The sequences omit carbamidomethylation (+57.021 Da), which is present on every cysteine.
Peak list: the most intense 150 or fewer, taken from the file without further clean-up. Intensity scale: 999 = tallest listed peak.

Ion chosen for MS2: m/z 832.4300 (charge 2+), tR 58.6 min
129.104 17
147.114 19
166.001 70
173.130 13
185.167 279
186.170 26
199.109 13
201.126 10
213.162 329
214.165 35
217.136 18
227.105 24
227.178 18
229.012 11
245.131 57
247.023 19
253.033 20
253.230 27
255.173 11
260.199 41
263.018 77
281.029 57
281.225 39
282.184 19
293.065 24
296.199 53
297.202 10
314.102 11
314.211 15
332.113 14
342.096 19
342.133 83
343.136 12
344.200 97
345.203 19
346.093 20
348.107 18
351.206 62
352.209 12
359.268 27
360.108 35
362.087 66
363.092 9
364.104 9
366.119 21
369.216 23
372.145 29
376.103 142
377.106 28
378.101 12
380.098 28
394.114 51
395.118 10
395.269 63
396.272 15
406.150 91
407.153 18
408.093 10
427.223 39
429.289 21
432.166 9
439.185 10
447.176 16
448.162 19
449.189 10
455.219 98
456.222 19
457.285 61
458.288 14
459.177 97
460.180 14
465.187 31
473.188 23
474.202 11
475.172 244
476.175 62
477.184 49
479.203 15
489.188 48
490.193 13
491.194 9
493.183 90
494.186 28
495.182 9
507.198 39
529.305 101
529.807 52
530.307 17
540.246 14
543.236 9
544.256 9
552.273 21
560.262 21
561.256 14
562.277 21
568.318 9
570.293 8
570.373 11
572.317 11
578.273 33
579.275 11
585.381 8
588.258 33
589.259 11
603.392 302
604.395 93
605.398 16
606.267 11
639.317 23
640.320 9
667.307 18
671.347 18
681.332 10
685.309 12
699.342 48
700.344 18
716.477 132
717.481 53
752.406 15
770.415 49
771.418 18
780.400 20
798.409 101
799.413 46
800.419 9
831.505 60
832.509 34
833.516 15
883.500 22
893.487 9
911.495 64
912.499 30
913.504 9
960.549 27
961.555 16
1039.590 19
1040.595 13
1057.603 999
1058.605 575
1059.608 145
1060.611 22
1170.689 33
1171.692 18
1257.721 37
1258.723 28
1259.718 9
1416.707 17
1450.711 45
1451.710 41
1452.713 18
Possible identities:
#1 M(+15.99)VCSIPEDIPFVLK [firm, 99%]
Modified residues: oxidation on M1; Chemical formula: C75H122N16O22S2; Mass error: +5.6 ppm; Explained intensity: 46%; Protein: Protocadherin beta-12 (PCDHB12, Q9Y5F1); Location: 381-394; Organism: Homo sapiens
Annotation: 147.114 (y_1); 260.199 (y_2); 359.268 (y_3); 603.392 (y_5); 716.477 (y_6); 960.549 (y_8); 1057.603 (y_9); 529.305 (y_9++); 1170.689 (y_10); 1257.721 (y_11); 129.104 (y_1-H2O); 1039.590 (y_9-H2O); 640.320 (b_6-CH4SO); 342.133 (PED internal); 344.200 (PFV internal); 427.223 (SIPE internal); 455.219 (IPED internal); 457.285 (IPFV internal); 552.273 (PEDIP internal); 699.342 (PEDIPF internal); 343.136 (PED internal isotope); 345.203 (PFV internal isotope); 456.222 (IPED internal isotope); 458.288 (IPFV internal isotope); 529.807 (y_9++ isotope); 530.307 (y_9++ 2nd isotope); 604.395 (y_5 isotope); 605.398 (y_5 2nd isotope); 700.344 (PEDIPF internal isotope); 717.481 (y_6 isotope); 961.555 (y_8 isotope); 1040.595 (y_9-H2O isotope); 1058.605 (y_9 isotope); 1059.608 (y_9 2nd isotope); 1060.611 (y_9 3rd isotope); 1171.692 (y_10 isotope); 1258.723 (y_11 isotope); 1259.718 (y_11 2nd isotope)

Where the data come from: Biological source: Homo sapiens. Enzymatic digestion was performed using trypsin. Fragmentation used: HCD.